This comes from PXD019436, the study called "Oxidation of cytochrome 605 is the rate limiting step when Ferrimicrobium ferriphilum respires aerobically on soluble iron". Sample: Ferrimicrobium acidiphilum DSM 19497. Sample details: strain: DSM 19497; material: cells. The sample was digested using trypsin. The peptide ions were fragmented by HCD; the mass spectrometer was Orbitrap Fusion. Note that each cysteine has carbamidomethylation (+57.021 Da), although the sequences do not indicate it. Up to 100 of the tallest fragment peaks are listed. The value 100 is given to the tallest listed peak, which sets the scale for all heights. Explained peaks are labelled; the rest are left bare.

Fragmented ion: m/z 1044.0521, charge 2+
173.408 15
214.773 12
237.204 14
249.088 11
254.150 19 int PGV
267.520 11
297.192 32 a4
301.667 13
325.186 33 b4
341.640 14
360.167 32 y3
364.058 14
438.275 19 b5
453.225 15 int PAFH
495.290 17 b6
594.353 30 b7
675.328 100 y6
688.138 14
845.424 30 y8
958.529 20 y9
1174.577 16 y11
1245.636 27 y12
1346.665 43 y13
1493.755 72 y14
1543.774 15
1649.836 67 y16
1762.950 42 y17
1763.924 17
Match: APGVLGVFTAESLGLPAFHGF (confidence 0.99)
Calculated mass: 2086.0888 Da
Error: +0.4 ppm
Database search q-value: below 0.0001
Taxon: Ferrimicrobium acidiphilum
Neutral mass: 2086.090 Da
Order taken from the database: A1-V4, E11-S12, G14-L15, P16-F18, H19-F21